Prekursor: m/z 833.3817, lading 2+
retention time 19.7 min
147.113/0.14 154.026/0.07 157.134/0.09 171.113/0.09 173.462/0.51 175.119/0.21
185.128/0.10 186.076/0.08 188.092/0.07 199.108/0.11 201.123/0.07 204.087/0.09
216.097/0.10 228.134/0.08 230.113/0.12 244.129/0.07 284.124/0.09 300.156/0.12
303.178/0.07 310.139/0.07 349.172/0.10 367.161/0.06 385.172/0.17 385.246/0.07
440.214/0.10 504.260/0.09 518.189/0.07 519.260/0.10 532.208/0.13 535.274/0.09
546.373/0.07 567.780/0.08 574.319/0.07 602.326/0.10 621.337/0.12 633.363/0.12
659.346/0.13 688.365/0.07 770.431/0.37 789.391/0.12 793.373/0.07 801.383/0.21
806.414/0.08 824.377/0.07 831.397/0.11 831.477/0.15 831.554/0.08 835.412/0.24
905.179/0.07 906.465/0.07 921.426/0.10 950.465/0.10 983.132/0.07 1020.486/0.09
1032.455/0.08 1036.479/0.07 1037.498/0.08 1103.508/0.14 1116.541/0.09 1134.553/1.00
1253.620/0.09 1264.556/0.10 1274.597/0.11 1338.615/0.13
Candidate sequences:
- TPEGM[+15.9949]PSGSFGPTTAGR (0.99)
Modified residues: oxidation on M5 | Calculated mass: 1664.7464 Da | Precursor error: +1.4 ppm | Bonds covered: 11 of 16 | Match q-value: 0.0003 | Observed mass: 1664.749 Da
Peak annotations:
- 1134.553: y12
- 801.383: parent-CH4SO^2+
- 175.119: y1
- 385.172: b4
- 532.208: b5
- 659.346: y7
- 1338.615: y14
- 300.156: a3
- 789.391: y8-NH3
- 230.113: internal-TAG
- 199.108: b2
- 602.326: y6
- 1264.556: y13-NH3
- 519.260: y11^2+
- 950.465: y10
- 284.124: internal-PEG
- 1116.541: y12-H2O
- 171.113: a2
- 1037.498: y11
- 567.780: y12^2+
- 806.414: y8
- 310.139: b3-H2O
- 824.377: parent-H2O^2+
- 303.178: y3
- 367.161: b4-H2O

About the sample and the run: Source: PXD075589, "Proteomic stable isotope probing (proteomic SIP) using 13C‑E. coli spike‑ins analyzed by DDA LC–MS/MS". Fecal and culture pellets lysed in SDS/DTT with sonication, TCA/acetone precipitation, urea resolubilisation, iodoacetamide alkylation, FASP trypsin digestion, desalting; spike-in mixes analysed by nanoLC-MS/MS (XSelect CSH C18) on Orbitrap Fusion in DDA mode. Conditions of this sample: organism: mouse gut microbiome with Escherichia coli spike-in; material: feces peptides spiked with E. coli peptides; treatment: 13C-labeled E. coli peptide spike-in; dose: 2 atom% 13C. The proteins had been digested by trypsin. Acquisition: HCD on Orbitrap Fusion.